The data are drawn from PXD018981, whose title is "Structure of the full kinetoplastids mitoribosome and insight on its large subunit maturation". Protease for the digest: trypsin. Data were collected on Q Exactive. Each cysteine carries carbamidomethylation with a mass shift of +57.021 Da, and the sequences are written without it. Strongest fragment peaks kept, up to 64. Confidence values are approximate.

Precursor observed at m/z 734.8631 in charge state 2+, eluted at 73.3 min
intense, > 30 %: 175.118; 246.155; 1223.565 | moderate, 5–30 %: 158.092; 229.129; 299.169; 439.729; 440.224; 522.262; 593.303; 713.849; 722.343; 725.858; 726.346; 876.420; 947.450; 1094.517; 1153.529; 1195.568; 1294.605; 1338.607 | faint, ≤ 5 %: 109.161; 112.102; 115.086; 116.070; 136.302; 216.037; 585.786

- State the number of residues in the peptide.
  A total of 12 residues.

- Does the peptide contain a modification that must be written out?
  No, none to report.

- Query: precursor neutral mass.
  1467.712 Da; that is (m/z − 1.00728) times 2.

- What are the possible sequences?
  1. LGQYEREAFEAR - 0.99

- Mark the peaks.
  175.12 y1+
246.16 y2+
522.26 y4+
593.30 y5+
722.34 y6+
439.73 y7++
585.79 y9++
299.17 b3+
876.42 b7+
947.45 b8+
1094.52 b9+
1223.57 b10+
1294.61 b11+
158.09 y1-NH3+
229.13 y2-NH3+
1153.53 y9-NH3+
1338.61 y11-NH3+
1195.57 a10+
725.86 precursor-H2O++
726.35 precursor-NH3++

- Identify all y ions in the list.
  y1, y2, y4, y5, y6, y7 and y9.

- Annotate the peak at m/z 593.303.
  You are looking at y5+ at m/z 593.303, which corresponds to the last 5 residues (AFEAR), charge 1+.

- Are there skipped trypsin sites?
  1 left uncut: after R6.

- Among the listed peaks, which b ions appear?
  b3, b7, b8, b9, b10 and b11.